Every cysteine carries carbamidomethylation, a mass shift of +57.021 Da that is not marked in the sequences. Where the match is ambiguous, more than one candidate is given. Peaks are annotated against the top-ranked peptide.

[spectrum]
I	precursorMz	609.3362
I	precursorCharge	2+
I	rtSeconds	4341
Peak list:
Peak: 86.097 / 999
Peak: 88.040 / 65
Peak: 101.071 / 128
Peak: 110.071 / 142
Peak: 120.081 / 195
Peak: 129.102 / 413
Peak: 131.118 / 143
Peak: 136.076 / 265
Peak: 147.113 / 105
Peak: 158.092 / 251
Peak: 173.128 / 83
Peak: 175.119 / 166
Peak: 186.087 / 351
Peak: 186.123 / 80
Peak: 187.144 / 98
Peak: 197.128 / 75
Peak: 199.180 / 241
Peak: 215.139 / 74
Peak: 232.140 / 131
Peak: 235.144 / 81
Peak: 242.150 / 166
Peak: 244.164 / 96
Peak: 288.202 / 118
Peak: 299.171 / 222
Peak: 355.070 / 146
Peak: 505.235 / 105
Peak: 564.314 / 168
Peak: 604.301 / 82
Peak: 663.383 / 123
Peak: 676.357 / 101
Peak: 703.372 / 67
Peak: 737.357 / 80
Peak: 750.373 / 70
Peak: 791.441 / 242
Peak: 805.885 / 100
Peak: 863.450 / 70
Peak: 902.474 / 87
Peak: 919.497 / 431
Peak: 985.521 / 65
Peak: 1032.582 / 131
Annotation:
ion	m/z
y1 +R	175.12
y2 +L	288.20
y4 +FE	564.31
y5 +V	663.38
y6 +Q	791.44
y7 +Q	919.50
y8 +I	1032.58
b2 +NA	186.09
b3 +I	299.17
y7-NH3	902.47
a2	158.09
internal-IQ	242.15
imm L/I	86.10
imm Q	101.07
imm F	120.08
First choice: NAIQQVFELR (prob. 0.99)
Modifications: none; Elemental formula: C54H88N16O16; Error: +1.2 ppm; Bond coverage: 7 of 9; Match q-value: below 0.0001

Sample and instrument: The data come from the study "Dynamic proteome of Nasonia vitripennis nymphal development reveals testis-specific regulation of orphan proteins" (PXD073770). Sampled organism(s): Nasonia vitripennis. Protease used: trypsin. Note that the instrument was Q Exactive HF.